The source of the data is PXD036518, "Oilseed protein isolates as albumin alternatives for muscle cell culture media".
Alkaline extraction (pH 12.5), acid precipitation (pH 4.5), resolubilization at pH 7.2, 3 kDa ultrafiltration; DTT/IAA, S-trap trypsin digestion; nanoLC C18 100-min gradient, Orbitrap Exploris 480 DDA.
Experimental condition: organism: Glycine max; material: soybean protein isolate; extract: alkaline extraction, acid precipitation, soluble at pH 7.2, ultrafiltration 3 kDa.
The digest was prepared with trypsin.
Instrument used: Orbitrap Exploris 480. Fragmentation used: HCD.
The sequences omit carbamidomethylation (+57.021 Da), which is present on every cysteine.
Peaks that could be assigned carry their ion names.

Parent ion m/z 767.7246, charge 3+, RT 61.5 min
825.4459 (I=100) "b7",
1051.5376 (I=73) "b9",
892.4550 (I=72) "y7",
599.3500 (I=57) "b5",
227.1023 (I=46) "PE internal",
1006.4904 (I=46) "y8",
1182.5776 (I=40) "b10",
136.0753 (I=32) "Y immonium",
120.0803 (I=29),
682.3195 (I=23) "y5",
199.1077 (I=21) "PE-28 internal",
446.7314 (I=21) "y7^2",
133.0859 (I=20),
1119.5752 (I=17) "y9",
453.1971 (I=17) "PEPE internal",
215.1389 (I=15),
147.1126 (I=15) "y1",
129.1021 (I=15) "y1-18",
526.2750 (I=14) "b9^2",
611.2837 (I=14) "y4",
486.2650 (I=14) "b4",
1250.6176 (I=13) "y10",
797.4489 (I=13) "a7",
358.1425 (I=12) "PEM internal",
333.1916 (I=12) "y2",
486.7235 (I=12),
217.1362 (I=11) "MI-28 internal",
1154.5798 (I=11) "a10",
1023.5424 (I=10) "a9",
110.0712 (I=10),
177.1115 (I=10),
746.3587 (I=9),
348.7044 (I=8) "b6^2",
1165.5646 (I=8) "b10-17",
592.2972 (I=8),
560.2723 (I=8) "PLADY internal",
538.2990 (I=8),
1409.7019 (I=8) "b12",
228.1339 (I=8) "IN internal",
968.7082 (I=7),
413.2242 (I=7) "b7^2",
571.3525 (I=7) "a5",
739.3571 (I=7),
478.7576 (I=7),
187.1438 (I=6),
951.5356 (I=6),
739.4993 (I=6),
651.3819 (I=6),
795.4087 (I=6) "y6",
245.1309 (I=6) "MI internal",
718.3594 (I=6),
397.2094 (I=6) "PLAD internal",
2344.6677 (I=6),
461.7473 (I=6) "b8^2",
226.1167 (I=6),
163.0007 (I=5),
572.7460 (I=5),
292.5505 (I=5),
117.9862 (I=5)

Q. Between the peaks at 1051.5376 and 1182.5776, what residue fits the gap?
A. Gap: 131.0400 | Match: methionine (M) | Residue mass: 131.0405

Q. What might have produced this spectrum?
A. SRLEIPEPEMINPLADYWK, firm

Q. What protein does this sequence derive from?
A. Uncharacterized protein (LOC100305847, C6SWV3, Glycine max), residues 205 to 223; the same sequence is also encoded elsewhere (other genes: 1).